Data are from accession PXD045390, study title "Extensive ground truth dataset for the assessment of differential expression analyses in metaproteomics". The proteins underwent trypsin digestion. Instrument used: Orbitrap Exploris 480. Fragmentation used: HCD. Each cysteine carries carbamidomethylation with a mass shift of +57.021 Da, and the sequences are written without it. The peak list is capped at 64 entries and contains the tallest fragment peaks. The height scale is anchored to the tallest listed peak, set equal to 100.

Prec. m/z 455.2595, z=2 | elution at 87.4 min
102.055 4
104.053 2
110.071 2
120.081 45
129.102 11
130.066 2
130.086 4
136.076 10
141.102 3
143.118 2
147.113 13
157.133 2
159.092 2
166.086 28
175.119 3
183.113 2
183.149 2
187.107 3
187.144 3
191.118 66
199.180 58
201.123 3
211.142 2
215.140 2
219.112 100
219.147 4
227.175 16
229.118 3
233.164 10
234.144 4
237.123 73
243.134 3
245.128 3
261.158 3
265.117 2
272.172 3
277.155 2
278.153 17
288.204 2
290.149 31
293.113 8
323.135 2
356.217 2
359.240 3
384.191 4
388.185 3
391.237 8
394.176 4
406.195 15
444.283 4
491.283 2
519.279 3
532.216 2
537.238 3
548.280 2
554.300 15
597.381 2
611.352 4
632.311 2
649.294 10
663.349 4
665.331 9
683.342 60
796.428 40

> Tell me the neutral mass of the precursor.
908.504 Da, obtained as 2 × (m/z − 1.00728).

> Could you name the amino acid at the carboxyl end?
Residue: lysine (K).

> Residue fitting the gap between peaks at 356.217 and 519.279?
A gap of 163.062 fits tyrosine (Y), residue mass 163.063.

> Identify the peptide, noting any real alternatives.
LLEYLMK
How sure: very strong, 99%

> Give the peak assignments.
y1	147.113
y2	278.153
y3	391.237
y4	554.300
y5	683.342
y6	796.428
b2	227.175
b3	356.217
b4	519.279
y1-H2O	129.102
y1-NH3	130.086
y5-H2O	665.331
a2	199.180
a4	491.283
internal LEY-H2O	388.185
internal LEY	406.195
internal EYLM	537.238
immonium E	102.055
immonium M	104.053
immonium Y	136.076

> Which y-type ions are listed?
y1, y2, y3, y4, y5 and y6.